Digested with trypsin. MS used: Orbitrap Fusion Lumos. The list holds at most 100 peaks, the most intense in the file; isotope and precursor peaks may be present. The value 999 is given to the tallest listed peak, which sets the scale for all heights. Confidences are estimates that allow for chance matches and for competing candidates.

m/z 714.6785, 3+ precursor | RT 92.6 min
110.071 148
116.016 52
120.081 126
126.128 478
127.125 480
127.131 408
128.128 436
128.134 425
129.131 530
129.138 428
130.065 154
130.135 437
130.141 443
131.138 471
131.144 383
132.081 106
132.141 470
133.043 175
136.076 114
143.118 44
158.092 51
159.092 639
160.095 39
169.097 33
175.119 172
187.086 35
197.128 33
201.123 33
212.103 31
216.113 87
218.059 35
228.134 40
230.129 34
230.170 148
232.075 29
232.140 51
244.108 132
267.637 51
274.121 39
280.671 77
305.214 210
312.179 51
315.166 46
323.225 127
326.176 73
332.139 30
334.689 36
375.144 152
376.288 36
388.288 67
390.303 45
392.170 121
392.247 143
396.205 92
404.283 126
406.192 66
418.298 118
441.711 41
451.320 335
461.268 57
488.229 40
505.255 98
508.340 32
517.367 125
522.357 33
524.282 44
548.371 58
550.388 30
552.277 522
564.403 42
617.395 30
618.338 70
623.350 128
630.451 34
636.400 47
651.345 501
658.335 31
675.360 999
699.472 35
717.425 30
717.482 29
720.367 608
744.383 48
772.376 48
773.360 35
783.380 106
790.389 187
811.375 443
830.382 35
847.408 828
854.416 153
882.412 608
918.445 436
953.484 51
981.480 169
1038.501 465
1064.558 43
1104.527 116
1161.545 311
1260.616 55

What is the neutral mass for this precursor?
That works out to 2141.014 Da: (m/z − 1.00728) × 3.

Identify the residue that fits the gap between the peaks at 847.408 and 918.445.
A difference of 71.037 is observed; it matches alanine (A), residue mass 71.037.

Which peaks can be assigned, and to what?
reporter 126.128
reporter 127.125
reporter 127.131
reporter 128.128
reporter 128.134
reporter 129.131
reporter 129.138
reporter 130.135
reporter 130.141
reporter 131.138
reporter 131.144
reporter 132.141
Imm-C(cam) 133.043
y1-NH3 158.092
Imm-W 159.092
Imm-W M+1 160.095
y1 175.119
internal GW-CO 216.113
internal C(+57.02)G 218.059
internal AVG 228.134
internal C(+57.02)A 232.075
y2 232.140
internal GW 244.108
internal LC(+57.02) 274.121
intact tag 305.214
y3-NH3 375.144
y3 392.170
b1 392.247
y4-NH3 488.229
y4 505.255
a2 524.282
b2 552.277
y5 618.338
a3 623.350
b3 651.345
y6-NH3 658.335
y6 675.360
y7-NH3 773.360
a4 783.380
y7 790.389
b4 811.375
y8-NH3 830.382
y8 847.408
a5 854.416
b5 882.412
y9 918.445
a6 953.484
b6 981.480
b7 1038.501
y10 1104.527
y11 1161.545
y12 1260.616

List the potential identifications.
1. (+304.21)-SC(+57.02)VC(+57.02)AVGWAGN(+0.98)GLLC(+57.02)GR (confidence 0.99)

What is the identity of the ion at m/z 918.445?
The peak at m/z 918.445 comes from y9, that is, the last 9 residues (AGNGLLCGR), charge 1+.

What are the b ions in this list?
b1, b2, b3, b4, b5, b6 and b7.

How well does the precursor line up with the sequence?
Compared with the calculated m/z (714.6786), the error amounts to -0.2 ppm.

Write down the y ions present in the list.
y1, y2, y3, y4, y5, y6, y7, y8, y9, y10, y11 and y12.